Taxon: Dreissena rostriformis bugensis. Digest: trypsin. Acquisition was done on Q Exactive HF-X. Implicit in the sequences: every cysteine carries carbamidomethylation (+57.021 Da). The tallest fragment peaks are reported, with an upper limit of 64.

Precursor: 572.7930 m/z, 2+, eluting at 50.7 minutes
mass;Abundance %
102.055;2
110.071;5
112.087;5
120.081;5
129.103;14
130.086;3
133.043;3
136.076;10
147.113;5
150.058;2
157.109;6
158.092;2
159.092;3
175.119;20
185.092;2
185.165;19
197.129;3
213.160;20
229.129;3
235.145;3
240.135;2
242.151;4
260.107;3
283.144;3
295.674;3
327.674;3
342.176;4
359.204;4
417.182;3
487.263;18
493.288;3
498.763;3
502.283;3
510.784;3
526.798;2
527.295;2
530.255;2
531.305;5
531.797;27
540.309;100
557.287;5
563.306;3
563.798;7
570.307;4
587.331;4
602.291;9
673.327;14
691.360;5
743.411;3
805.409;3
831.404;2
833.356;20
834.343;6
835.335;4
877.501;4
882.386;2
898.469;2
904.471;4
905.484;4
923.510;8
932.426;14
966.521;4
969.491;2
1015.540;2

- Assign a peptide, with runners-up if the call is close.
  1) VLVCADGAPSR: secure

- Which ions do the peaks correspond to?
  y1 = 175.119; y3 = 359.204; y5 = 487.263; y6 = 602.291; y7 = 673.327; y8 = 833.356; y8(2+) = 417.182; y9 = 932.426; b2 = 213.160; y1-H2O = 157.109; y1-NH3 = 158.092; y3-NH3 = 342.176; a2 = 185.165; imm(R-NH3) = 112.087; imm(C(cam)) = 133.043

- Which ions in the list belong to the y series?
  y1, y3, y5, y6, y7, y8 and y9.

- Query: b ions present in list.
  b2.

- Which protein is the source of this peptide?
  FAD-binding domain-containing protein (DPMN_015641, A0A9D4NE13, Dreissena polymorpha), residues 203 to 213.